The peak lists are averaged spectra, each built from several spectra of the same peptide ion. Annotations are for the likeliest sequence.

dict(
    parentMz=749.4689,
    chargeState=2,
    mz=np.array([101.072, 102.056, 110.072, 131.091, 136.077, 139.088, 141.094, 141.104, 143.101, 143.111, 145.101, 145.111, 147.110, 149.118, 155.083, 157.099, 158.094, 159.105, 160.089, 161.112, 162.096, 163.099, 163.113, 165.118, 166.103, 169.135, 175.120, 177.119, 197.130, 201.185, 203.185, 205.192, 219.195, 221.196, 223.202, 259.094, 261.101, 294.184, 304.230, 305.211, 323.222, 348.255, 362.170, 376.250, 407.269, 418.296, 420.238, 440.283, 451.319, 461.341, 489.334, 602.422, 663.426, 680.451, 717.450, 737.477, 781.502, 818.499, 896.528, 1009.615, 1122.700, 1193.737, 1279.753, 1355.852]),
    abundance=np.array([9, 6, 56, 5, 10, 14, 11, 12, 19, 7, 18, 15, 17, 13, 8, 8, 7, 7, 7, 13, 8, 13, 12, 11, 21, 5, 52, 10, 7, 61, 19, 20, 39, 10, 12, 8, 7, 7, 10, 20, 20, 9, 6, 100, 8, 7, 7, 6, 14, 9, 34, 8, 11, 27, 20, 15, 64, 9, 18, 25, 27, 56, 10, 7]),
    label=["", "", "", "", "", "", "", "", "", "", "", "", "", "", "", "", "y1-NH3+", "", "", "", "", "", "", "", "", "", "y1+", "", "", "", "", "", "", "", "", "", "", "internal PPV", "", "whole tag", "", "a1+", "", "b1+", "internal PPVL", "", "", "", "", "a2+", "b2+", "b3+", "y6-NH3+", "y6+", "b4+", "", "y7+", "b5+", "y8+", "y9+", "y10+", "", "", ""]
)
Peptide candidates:
#1 [iTRAQ8plex]-AIIDTPPVLVR (confidence 0.99)
Mods: an iTRAQ 8-plex tag on the N-terminus
Chemical formula: C62[13C]7H120N17[15N]O18
Monoisotopic mass: 1496.9233 Da
Bonds covered: 6 of 10
Protein match: DNA mismatch repair protein MutS (mutS, P23909)
Protein's organism: Escherichia coli

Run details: The specimen is from Escherichia coli. Fragmented using HCD.